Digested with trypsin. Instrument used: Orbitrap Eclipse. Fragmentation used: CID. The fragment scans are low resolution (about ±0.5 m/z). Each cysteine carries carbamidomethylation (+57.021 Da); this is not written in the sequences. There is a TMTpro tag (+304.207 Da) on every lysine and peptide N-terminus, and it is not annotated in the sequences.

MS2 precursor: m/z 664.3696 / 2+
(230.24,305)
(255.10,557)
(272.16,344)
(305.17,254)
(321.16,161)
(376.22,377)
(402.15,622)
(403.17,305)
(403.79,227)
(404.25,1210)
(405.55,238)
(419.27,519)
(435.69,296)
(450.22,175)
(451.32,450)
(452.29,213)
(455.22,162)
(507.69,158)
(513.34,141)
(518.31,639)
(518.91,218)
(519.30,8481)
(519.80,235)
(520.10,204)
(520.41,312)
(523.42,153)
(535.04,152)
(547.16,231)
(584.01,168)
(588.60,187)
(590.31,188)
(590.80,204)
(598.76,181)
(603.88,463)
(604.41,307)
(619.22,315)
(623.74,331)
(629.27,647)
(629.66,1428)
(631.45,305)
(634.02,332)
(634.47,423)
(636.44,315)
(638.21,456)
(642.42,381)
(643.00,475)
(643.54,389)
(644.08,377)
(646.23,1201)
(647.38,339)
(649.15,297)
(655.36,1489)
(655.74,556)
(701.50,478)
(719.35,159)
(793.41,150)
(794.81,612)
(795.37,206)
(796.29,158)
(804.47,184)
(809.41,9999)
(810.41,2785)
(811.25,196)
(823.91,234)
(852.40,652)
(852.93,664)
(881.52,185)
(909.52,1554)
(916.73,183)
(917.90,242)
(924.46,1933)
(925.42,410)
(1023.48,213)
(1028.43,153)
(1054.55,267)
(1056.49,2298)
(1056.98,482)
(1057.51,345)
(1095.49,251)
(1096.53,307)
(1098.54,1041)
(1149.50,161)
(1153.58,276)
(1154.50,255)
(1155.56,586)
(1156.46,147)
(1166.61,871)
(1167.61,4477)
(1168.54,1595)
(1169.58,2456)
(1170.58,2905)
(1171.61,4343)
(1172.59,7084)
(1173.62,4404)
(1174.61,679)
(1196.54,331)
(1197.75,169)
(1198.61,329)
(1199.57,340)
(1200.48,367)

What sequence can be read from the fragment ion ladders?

A neutral mass of 1326.725 Da follows from the precursor at m/z 664.3696 with charge 2+.

y series, C-terminal residue first, counted from water plus a proton (19.018):
y2 272.16: +253.14 = possibly P + R
y3 419.27: +147.11 = F
y4 518.31: +99.04 = V
y5 646.23: +127.92 = Q
y6 809.41: +163.18 = Y
y7 924.46: +115.05 = D
What is left from the last y ion to MH+: 403.27 = V with the terminal +304.21

b ions, from the N-terminus, starting at a proton (1.007):
b1 404.25: +403.24 = V with the terminal +304.21
b2 519.30: +115.05 = D
b ion 909.52: +390.22 = a stretch of undetermined residues
b ion 1056.49: +146.97 = F
b ion 1153.58: +97.09 = P
Last b ion to MH+ minus water: 156.14 = R

We match the spectrum to VDYQVFPR, calculated mass 1326.726 Da.

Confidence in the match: very strong
Peak assignments:
y2 272.16
y3 419.27
y4 518.31
y5 646.23
y6 809.41
y7 924.46
b1 404.25
b2 519.30
b5 909.52
b6 1056.49
b7 1153.58
y2-NH3 255.10
y3-NH3 402.15
a1 376.22
p-H2O^2 655.36
y5 isotope 647.38
y7 isotope 925.42
b7 isotope 1154.50